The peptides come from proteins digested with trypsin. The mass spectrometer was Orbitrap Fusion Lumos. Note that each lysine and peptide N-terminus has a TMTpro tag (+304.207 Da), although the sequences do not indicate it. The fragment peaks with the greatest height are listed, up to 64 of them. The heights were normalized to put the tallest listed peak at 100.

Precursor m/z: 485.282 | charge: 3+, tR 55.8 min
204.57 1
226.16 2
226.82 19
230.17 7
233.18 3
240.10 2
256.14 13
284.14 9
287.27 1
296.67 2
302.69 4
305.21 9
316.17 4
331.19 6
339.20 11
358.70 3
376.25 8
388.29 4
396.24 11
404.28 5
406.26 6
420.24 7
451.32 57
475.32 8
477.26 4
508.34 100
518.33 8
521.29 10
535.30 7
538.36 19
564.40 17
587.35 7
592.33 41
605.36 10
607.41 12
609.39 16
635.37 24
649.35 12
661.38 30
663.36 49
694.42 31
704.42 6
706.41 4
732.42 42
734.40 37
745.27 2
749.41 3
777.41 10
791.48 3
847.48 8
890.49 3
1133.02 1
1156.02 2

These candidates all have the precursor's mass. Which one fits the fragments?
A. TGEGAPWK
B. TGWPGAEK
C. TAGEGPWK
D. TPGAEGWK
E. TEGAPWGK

Answer: E (TEGAPWGK). Ion matches (b and y): 5 for A, 3 for B, 6 for C, 4 for D and 10 for E.

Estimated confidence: confident, 99%
Fragment ions: [(226.16, "y(1)++"), (256.14, "int PW-CO"), (284.14, "int PW"), (305.21, "whole tag"), (339.20, "y(3)-NH3++"), (396.24, "y(4)++"), (406.26, "b(1)"), (451.32, "y(1)"), (508.34, "y(2)"), (535.30, "b(2)"), (592.33, "b(3)"), (635.37, "a(4)"), (663.36, "b(4)"), (694.42, "y(3)"), (791.48, "y(4)")]